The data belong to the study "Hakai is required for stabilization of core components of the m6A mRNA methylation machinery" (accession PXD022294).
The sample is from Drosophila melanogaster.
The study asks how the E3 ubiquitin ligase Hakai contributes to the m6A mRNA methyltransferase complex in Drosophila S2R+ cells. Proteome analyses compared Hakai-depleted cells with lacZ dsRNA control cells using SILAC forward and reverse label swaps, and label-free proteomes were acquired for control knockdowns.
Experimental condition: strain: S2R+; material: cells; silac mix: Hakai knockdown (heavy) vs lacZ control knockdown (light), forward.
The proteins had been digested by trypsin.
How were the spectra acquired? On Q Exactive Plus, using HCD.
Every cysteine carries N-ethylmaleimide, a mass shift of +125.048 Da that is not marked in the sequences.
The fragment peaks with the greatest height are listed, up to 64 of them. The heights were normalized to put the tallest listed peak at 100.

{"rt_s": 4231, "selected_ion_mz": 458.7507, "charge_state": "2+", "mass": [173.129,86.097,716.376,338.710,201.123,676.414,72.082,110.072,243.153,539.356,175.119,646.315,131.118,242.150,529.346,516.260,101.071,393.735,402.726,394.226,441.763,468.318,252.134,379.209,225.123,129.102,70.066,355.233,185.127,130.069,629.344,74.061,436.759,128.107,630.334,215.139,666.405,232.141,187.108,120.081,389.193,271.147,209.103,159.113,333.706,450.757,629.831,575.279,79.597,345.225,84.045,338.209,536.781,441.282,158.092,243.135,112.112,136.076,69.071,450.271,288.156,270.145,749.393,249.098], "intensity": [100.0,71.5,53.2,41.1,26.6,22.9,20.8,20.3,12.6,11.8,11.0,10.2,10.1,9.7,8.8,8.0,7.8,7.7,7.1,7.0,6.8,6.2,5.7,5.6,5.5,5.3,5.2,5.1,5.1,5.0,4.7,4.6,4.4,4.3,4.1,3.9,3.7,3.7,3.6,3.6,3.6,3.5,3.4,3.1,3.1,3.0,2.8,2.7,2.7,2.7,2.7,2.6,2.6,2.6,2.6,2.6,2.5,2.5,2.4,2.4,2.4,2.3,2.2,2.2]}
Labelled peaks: 175.119 y1 +R, 516.260 y3 +IC, 629.344 y4 +I, 716.376 y5 +S, 201.123 b2 +TV, 288.156 b3 +S, 158.092 y1-NH3, 270.145 b3-H2O, 74.061 a1, 173.129 a2, 159.113 VS-CO internal, 187.108 VS internal, 72.082 imm V, 86.097 imm L/I
Sequence: TVSIICR (prob. 0.85)
PTMs: only the fixed ones
Chemical formula: C39H69N11O12S
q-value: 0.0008
Order not fixed by the main ion series: T1-V2, I5-C6